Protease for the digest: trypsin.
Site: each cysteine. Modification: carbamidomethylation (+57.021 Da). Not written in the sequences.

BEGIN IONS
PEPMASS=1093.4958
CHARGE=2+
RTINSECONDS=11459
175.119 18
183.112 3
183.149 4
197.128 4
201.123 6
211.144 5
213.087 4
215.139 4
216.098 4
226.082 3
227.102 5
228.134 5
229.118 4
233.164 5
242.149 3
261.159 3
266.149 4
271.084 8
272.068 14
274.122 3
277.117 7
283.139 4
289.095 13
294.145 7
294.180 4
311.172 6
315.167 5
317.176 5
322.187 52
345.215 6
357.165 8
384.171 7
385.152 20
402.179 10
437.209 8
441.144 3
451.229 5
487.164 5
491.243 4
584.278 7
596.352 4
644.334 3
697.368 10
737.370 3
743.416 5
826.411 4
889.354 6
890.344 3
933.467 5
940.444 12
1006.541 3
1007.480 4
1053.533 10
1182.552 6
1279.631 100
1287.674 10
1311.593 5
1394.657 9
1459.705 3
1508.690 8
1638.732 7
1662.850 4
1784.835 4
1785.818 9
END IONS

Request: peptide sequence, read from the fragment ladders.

The precursor at m/z 1093.4958 with charge 2+ has a neutral mass of 2184.977 Da.

y series, reading in from the C-terminus, initial value water plus a proton (19.018):
y1 175.119: +156.101 = R
y2 322.187: +147.068 = F
y3 437.209: +115.022 = D
y4 584.278: +147.069 = F
y5 697.368: +113.090 = L/I
y6 826.411: +129.043 = E
y7 940.444: +114.033 = N
y8 1053.533: +113.089 = L/I
y10 1279.631: +226.098 = a gap that fits E + P (order open)
y11 1394.657: +115.026 = D
y12 1508.690: +114.033 = N
Subtract the last y ion from the whole peptide (MH+): 677.29 = a gap of unknown composition

In the b series, reading runs from the N-terminus and begins at a proton (1.007):
b2 289.095: +288.088 = a gap that fits C(+57.02) + Q (order open)
b3 402.179: +113.084 = L/I

From b 402.179, y 1508.690 and the neutral mass: 276.12 = a gap that fits E + F (order open)

What the steps support is [288.088 Da]L[276.12 Da]ND[226.098 Da]LNELFDFR; they leave the rest open. Leu and Ile weigh the same, so both are written L.

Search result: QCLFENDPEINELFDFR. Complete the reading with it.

Gap 288.088 -> QC[Carbamidomethyl] (288.089)
Gap 276.12 -> FE (276.111)
Gap 226.098 -> PE (226.095)
Total: 2184.979 Da calculated, 2184.977 Da from the precursor.

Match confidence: 0.99
What each peak is: 175.119 (y1), 213.087 (DP internal), 227.102 (PE internal), 228.134 (IN internal), 233.164 (LF-CO internal), 261.159 (LF internal), 271.084 (b2-H2O), 272.068 (b2-NH3), 274.122 (CL internal), 277.117 (FE internal), 289.095 (b2), 322.187 (y2), 384.171 (b3-H2O), 385.152 (b3-NH3), 402.179 (b3), 437.209 (y3), 584.278 (y4), 697.368 (y5), 826.411 (y6), 889.354 (b7-H2O), 890.344 (b7-NH3), 940.444 (y7), 1053.533 (y8), 1279.631 (y10), 1394.657 (y11), 1508.690 (y12), 1784.835 (y14)